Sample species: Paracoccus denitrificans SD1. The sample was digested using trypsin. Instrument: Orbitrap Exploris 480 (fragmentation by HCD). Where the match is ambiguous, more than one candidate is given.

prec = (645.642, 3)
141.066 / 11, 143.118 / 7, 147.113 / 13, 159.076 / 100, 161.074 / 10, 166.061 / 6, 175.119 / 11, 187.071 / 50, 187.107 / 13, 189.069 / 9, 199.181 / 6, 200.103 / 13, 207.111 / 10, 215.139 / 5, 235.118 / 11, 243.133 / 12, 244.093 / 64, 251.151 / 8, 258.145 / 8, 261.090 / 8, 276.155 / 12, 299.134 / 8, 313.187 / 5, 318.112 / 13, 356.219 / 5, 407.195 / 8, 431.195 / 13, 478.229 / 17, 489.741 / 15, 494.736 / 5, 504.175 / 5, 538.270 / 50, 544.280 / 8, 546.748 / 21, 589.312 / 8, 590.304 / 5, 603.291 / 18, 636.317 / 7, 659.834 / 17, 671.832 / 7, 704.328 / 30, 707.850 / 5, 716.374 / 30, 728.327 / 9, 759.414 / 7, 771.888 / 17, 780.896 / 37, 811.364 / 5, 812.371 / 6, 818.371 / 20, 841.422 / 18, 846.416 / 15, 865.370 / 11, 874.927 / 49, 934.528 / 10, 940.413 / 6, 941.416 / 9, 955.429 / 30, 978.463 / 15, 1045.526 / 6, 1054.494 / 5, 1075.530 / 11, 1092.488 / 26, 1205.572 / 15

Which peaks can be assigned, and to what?
159.076 (a2+), 244.093 (b3+), 187.071 (b2+), 874.927 (y15++), 780.896 (y13++), 716.374 (y12++), 955.429 (y8+), 704.328 (y6+), 1092.488 (y9+), 546.748 (y9++), 818.371 (y7+), 603.291 (y10++), 771.888 (y13-H2O++), 478.229 (y4+), 659.834 (y11++), 1205.572 (y10+), 846.416 (y14++), 318.112 (internal-GME), 431.195 (internal-GMEL), 147.113 (y1+), 276.155 (y2+), 243.133 (internal-EL), 161.074 (internal-GM-CO), 189.069 (internal-GM), 407.195 (y3+), 261.090 (internal-ME), 251.151 (internal-IH), 258.145 (y2-H2O+), 215.139 (internal-EL-CO), 356.219 (internal-ELI), 504.175 (b5+)

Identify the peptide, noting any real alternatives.
- DAGMELIIHHNPEAMEK	99%

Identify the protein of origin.
Sulfate adenylyltransferase subunit 2 (cysD, A1BAB5), residues 92 to 108.

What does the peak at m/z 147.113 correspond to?
m/z 147.113 is assigned as y1+, that is, the last residue (K), charge 1+.